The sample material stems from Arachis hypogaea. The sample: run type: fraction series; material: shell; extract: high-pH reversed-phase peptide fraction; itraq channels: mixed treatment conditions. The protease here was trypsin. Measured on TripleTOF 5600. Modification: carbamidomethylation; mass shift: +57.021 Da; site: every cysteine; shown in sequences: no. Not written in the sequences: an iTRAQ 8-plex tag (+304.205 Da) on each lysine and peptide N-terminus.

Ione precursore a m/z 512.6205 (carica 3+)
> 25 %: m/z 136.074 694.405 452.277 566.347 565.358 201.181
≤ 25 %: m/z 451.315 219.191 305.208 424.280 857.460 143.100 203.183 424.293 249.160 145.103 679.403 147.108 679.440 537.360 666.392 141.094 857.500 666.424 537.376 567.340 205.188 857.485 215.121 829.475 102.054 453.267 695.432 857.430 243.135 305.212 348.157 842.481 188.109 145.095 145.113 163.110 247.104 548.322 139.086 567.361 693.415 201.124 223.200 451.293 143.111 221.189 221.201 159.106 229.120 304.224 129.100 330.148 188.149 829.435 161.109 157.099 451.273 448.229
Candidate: FLEYLDK [0.99]
Intensity explained: 63% | Cleavages seen: 6 of 6 | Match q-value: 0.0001
Ion assignments: 102.054 (imm. E); 136.074 (imm. Y); 305.212 (tag ion); 424.280 (a(1)); 451.315 (y(1)); 452.277 (b(1)); 537.376 (a(2)); 548.322 (y(2)-H2O); 565.358 (b(2)); 566.347 (y(2)); 666.424 (a(3)); 679.440 (y(3)); 694.405 (b(3)); 829.475 (a(4)); 842.481 (y(4)); 857.460 (b(4))